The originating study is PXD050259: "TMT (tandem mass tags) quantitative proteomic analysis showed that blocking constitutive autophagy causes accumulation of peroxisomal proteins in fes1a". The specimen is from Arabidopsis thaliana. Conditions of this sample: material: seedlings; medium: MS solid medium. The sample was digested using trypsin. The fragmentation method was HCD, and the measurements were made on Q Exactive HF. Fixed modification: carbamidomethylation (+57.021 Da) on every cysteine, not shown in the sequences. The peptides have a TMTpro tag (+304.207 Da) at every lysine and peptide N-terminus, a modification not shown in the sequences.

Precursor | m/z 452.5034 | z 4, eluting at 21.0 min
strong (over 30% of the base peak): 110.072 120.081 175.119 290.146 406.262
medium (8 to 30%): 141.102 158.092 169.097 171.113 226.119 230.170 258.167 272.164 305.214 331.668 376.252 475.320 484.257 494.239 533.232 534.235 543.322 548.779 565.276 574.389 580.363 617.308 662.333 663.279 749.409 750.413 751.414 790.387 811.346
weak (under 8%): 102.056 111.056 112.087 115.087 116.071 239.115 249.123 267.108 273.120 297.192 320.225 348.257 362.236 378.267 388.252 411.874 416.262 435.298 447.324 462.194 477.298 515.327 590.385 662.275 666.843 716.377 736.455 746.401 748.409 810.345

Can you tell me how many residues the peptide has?
Its length is 12 residues.

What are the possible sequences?
1. AVVHEHREELQR (0.99)

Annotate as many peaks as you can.
- 110.072: imm(H)
- 175.119: y1
- 376.252: b1
- 475.320: b2
- 484.257: y7 2+
- 617.308: y9 2+
- 305.214: cleaved tag
- 548.779: y8 2+
- 158.092: y1-NH3
- 574.389: b3
- 112.087: imm(R-NH3)
- 411.874: y9 3+
- 666.843: y10 2+
- 102.056: imm(E)
- 716.377: y11 2+
- 416.262: y3
- 348.257: a1
- 447.324: a2

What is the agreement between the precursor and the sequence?
From the calculated m/z, 452.5028, an error of +1.3 ppm follows.